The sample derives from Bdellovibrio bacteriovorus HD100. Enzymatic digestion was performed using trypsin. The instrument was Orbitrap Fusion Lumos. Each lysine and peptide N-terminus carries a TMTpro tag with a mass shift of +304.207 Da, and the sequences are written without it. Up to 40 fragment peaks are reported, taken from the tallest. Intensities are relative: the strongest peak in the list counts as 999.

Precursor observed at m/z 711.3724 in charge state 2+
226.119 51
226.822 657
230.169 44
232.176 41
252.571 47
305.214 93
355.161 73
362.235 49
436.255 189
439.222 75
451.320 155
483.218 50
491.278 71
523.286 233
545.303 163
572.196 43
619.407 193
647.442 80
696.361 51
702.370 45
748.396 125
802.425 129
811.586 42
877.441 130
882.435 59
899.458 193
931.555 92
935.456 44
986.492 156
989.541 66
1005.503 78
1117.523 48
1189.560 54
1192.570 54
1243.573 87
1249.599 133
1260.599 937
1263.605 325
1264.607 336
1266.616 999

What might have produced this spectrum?
  MSPQEQLER	0.99

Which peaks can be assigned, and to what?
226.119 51 unassigned
226.822 657 unassigned
230.169 44 unassigned
232.176 41 unassigned
252.571 47 unassigned
305.214 93 intact tag
355.161 73 int(PQE)
362.235 49 unassigned
436.255 189 b(1)+
439.222 75 unassigned
451.320 155 unassigned
483.218 50 int(PQEQ)
491.278 71 unassigned
523.286 233 b(2)+
545.303 163 y(4)+
572.196 43 unassigned
619.407 193 unassigned
647.442 80 unassigned
696.361 51 unassigned
702.370 45 p-H2O++
748.396 125 b(4)+
802.425 129 unassigned
811.586 42 unassigned
877.441 130 b(5)+
882.435 59 y(7)-NH3+
899.458 193 y(7)+
931.555 92 unassigned
935.456 44 unassigned
986.492 156 y(8)+
989.541 66 unassigned
1005.503 78 b(6)+
1117.523 48 unassigned
1189.560 54 unassigned
1192.570 54 unassigned
1243.573 87 unassigned
1249.599 133 unassigned
1260.599 937 unassigned
1263.605 325 unassigned
1264.607 336 unassigned
1266.616 999 unassigned

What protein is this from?
Tyrosine--tRNA ligase (tyrS, Q6MNQ2), residues 2 to 10.